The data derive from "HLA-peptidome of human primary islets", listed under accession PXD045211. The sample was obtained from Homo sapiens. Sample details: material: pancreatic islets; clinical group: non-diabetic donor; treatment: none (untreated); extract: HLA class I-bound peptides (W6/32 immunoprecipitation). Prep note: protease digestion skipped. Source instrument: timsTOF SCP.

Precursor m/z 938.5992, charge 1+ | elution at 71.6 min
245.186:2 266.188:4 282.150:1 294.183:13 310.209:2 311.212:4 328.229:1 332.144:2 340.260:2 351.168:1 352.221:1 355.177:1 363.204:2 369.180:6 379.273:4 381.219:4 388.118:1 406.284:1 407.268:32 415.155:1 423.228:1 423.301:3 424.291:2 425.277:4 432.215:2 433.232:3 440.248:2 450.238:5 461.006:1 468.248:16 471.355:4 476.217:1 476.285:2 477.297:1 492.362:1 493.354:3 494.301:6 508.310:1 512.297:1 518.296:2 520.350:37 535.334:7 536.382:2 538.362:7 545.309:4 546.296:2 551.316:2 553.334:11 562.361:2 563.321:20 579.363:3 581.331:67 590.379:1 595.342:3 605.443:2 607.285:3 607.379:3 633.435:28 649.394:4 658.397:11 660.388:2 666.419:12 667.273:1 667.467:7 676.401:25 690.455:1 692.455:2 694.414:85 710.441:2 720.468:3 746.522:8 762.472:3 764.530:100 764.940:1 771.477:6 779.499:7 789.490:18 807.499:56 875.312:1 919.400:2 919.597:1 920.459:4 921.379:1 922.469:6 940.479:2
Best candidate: SSPPVILLI, very high
Mods: none; Molecular formula: C45H79N9O12; Calculated mass: 937.5848 Da; Mass error: +7.6 ppm; Intensity explained: 78%; Backbone bonds with an ion: 6 of 8; Protein: Major prion protein (PRNP, P04156); Position in protein: 236-244; Organism: Homo sapiens; Residues whose order the peaks leave open: none
Annotation:
m/z 764.530: y7
m/z 694.414: b7
m/z 581.331: b6
m/z 807.499: b8
m/z 520.350: int. PPVIL
m/z 407.268: int. PPVI
m/z 633.435: int. PPVILL
m/z 676.401: b7-H2O
m/z 563.321: b6-H2O
m/z 789.490: b8-H2O
m/z 468.248: b5
m/z 294.183: int. PPV
m/z 666.419: a7
m/z 553.334: a6
m/z 779.499: a8
m/z 369.180: b4
m/z 450.238: b5-H2O
m/z 381.219: int. SPPV
m/z 471.355: y4
m/z 423.301: int. PVIL
m/z 440.248: a5
m/z 310.209: int. PVI
m/z 536.382: int. PVILL
m/z 340.260: y3-H2O
m/z 245.186: y2
m/z 282.150: int. SPP
m/z 351.168: b4-H2O